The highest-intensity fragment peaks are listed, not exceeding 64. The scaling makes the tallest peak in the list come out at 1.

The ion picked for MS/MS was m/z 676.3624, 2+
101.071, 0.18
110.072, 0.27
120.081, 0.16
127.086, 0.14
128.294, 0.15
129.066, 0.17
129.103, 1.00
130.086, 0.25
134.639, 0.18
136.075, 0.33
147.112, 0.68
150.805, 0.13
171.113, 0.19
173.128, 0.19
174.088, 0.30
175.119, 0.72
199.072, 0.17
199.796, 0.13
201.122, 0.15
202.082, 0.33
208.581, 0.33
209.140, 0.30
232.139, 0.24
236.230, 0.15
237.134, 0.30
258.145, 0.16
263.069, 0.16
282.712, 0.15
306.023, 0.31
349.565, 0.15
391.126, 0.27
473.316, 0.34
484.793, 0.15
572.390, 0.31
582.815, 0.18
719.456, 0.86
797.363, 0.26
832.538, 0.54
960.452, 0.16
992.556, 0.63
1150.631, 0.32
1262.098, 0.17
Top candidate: NSGTC[+57.0215]LFVAVKR [99%]
Modified residues: carbamidomethylation on C5; Molecular formula: C58H98N18O17S; Precursor mass error: +1.8 ppm; Share of listed intensity explained: 37%; Bond coverage: 7 of 11; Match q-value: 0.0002; Protein match: Serine/threonine-protein kinase MRCK beta (CDC42BPB, Q9Y5S2); Residues: 1339-1350; Species: Homo sapiens
Fragment assignments: 120.08 is imm F, 174.09 is a2, 175.12 is y1, 202.08 is b2, 473.32 is y4, 572.39 is y5, 719.46 is y6, 832.54 is y7, 992.56 is y8, 1150.63 is y10

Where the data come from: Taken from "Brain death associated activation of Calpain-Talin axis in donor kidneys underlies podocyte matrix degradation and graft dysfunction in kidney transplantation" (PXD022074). The sample derives from Homo sapiens. Recorded for this sample: run type: fraction series; material: kidney cortex biopsy, pooled; fraction: gel slice 05. Digestion protease: trypsin. The instrument in this experiment was Q Exactive HF.